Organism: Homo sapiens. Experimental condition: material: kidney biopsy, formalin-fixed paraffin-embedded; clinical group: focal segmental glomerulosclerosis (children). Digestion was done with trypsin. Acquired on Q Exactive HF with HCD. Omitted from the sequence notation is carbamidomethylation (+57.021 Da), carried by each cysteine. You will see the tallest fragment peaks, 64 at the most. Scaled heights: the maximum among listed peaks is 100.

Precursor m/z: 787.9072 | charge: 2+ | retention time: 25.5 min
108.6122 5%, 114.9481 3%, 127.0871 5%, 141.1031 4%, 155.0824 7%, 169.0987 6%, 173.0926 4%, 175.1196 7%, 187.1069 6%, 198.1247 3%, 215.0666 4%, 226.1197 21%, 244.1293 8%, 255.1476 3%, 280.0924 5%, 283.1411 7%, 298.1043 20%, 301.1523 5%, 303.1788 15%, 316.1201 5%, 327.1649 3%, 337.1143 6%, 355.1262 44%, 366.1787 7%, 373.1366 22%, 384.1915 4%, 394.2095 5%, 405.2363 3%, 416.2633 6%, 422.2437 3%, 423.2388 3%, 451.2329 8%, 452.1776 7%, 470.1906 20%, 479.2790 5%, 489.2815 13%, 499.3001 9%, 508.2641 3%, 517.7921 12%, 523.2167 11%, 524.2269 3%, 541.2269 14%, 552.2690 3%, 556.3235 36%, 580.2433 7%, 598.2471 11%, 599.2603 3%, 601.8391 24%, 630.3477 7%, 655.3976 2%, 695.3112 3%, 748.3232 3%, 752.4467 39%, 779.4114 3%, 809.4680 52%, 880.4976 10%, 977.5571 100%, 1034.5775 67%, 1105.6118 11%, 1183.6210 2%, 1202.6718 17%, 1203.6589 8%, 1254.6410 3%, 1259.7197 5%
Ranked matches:
1) [+27.9949]-GETGPAGPAGPVGPVGAR [moderate]
Precursor neutral mass: 1573.800 Da
Peak assignments: 127.09: int(GP-CO), 141.10: int(PA-CO), 155.08: int(GP), 169.10: int(PA), 175.12: y(1), 215.07: b(2), 226.12: int(GPA), 283.14: int(GPAG), 298.10: b(3)-H2O, 303.18: y(3), 327.16: int(TGPA), 355.13: b(4)-H2O, 373.14: b(4), 394.21: int(PAGPA), 405.24: y(9)(2+), 422.24: int(PAGPV), 451.23: int(PAGPAG), 452.18: b(5)-H2O, 470.19: b(5), 489.28: y(11)(2+), 499.30: y(5), 517.79: y(12)(2+), 523.22: b(6)-H2O, 541.23: b(6), 556.32: y(6), 580.24: b(7)-H2O, 598.25: b(7), 601.84: y(14)(2+), 630.35: y(15)(2+), 655.40: y(7), 748.32: b(9)-H2O, 752.45: y(8), 809.47: y(9), 880.50: y(10), 977.56: y(11), 1034.58: y(12), 1105.61: y(13), 1202.67: y(14)